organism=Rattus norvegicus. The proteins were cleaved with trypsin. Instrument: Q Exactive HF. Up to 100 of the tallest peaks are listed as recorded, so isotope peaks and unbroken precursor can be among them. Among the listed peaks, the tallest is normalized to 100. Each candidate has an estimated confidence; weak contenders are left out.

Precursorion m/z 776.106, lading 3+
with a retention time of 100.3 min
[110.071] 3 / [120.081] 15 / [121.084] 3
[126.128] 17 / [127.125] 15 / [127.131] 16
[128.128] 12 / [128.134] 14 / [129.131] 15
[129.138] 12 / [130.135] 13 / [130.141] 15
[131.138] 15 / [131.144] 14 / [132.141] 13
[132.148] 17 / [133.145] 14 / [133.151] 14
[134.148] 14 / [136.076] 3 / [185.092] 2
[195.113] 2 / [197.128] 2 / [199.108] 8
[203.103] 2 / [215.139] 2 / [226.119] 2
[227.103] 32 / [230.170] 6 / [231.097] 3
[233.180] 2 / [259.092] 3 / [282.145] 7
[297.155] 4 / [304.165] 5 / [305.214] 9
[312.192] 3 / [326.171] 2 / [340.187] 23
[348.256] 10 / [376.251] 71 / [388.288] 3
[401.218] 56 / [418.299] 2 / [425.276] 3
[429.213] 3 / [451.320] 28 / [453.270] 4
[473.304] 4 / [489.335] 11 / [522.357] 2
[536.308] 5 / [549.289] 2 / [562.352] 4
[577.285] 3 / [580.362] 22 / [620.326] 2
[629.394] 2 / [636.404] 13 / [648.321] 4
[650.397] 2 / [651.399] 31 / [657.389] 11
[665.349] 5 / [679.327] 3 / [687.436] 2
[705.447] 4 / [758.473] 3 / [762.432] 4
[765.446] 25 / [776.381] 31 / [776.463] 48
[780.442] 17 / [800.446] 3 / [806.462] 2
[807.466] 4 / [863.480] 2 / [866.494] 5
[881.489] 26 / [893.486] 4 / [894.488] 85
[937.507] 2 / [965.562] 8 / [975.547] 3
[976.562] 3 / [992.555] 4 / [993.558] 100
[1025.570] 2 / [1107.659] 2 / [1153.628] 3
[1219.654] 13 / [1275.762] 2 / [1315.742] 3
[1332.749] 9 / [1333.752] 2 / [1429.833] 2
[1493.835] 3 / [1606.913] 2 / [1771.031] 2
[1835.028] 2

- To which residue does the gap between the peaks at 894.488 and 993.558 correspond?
  Gap: 99.070 | Match: valine (V) | Residue mass: 99.068

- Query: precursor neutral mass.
  2325.296 Da, which is the difference m/z − 1.00728 multiplied by 3.

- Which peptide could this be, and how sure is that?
  (tmtpro)-ALFEEVPELLTEAEK(tmtpro), 0.99

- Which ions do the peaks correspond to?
  F immonium (120.081) | F immonium M+1 (121.084) | reporter ion (126.128) | reporter ion (127.125) | reporter ion (127.131) | reporter ion (128.128) | reporter ion (128.134) | reporter ion (129.131) | reporter ion (129.138) | reporter ion (130.135) | reporter ion (130.141) | reporter ion (131.138) | reporter ion (131.144) | reporter ion (132.141) | reporter ion (132.148) | reporter ion (133.145) | reporter ion (133.151) | reporter ion (134.148) | internal VP (197.128) | internal PE-CO (199.108) | internal TE-CO (203.103) | internal LT (215.139) | internal PE (227.103) | internal TE (231.097) | internal EE (259.092) | cleaved tag (305.214) | internal EVP (326.171) | internal PEL (340.187) | a1 (348.256) | b1 (376.251) | y1 (451.320) | internal PELL (453.270) | b2 (489.335) | y2-H2O (562.352) | y2 (580.362) | b3 (636.404) | y3 (651.399) | y4-H2O (762.432) | b4 (765.446) | y4 (780.442) | y5-H2O (863.480) | a5 (866.494) | y5 (881.489) | b5 (894.488) | a6 (965.562) | b6-H2O (975.547) | y6-H2O (976.562) | b6 (993.558) | y7 (1107.659) | b8 (1219.654) | y9-H2O (1315.742) | b9 (1332.749) | b9 M+1 (1333.752)

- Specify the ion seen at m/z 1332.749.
  Identity of m/z 1332.749: b9 - the first 9 residues (ALFEEVPEL), charge 1+.